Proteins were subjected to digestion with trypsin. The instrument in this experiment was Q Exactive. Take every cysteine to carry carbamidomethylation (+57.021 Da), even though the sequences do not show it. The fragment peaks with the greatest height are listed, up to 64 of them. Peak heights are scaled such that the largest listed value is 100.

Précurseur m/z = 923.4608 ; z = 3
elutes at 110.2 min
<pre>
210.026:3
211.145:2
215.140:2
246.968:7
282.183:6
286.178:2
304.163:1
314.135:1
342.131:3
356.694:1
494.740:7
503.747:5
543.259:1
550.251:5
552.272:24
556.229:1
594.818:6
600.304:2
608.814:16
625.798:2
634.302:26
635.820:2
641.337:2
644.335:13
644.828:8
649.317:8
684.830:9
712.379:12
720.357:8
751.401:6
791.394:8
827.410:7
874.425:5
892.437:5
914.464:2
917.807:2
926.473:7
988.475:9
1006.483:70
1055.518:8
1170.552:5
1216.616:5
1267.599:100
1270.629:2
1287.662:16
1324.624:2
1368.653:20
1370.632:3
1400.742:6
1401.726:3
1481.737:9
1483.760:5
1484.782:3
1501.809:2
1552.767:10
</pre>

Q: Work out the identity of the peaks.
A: int. PL at 211.145, int. LT at 215.140, int. PLA at 282.183, int. ALT at 286.178, y2 at 304.163, int. TPD at 314.135, int. PDE at 342.131, y6(2+) at 356.694, b10-18(2+) at 494.740, b10(2+) at 503.747, b11-18(2+) at 543.259, b5 at 550.251, b11(2+) at 552.272, int. PDEVD at 556.229, b12-17(2+) at 600.304, b12(2+) at 608.814, y11-17(2+) at 625.798, y11(2+) at 634.302, b13-17(2+) at 635.820, y5 at 641.337, b13(2+) at 644.335, b6 at 649.317, y12(2+) at 684.830, y6 at 712.379, b7 at 720.357, b15(2+) at 751.401, b8 at 791.394, y7 at 827.410, b9-18 at 874.425, b9 at 892.437, precursor-17(3+) at 917.807, y8 at 926.473, b10-18 at 988.475, b10 at 1006.483, y9 at 1055.518, y10 at 1170.552, b12 at 1216.616, y11 at 1267.599, b13-17 at 1270.629, b13 at 1287.662, y12 at 1368.653, b14 at 1400.742, y13 at 1481.737, b15-17 at 1484.782, b15 at 1501.809, y14 at 1552.767

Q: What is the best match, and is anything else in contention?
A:
* (pyro)-QVAMHVAATNPLALTPDEVDATHVER	very strong, 99%

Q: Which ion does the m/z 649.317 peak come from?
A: m/z 649.317 is assigned as b6, that is, the first 6 residues (QVAMHV), charge 1+.

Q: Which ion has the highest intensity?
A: The ion y11 gives the peak at m/z 1267.599; it corresponds to the last 11 residues (PDEVDATHVER), charge 1+.